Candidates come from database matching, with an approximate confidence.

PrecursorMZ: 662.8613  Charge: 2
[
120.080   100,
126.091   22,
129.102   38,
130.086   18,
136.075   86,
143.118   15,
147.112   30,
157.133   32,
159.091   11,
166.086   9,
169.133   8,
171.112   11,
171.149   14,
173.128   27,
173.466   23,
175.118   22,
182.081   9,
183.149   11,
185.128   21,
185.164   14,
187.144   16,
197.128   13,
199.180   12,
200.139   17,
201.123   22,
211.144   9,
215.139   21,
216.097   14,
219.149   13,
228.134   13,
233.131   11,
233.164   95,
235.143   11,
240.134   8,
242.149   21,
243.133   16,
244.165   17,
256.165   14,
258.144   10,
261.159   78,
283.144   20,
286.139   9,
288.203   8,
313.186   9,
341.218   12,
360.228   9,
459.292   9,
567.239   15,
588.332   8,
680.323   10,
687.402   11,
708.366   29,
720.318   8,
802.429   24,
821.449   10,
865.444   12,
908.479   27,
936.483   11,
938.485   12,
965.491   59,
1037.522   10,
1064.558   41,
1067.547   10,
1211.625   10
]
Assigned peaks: imm F = 120.08, a2+ = 233.16, imm Y = 136.08, b2+ = 261.16, y8+ = 965.49, y9+ = 1064.56, y1-H2O+ = 129.10, y1+ = 147.11, y7+ = 802.43, y1-NH3+ = 130.09, y6+ = 687.40, y10+ = 1211.63, internal-NVV = 313.19, b3+ = 360.23, y4+ = 459.29, y5+ = 588.33
Proposed sequence: IFVYDVENVVK 99%
Calculated monoisotopic mass: 1323.7075 Da
Mass error: +0.4 ppm
Intensity explained: 47%
Order taken from the database: N8-V10

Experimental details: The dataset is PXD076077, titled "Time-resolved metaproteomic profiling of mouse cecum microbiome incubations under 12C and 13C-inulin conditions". Protease used: trypsin. Data were collected with HCD fragmentation on Orbitrap Fusion.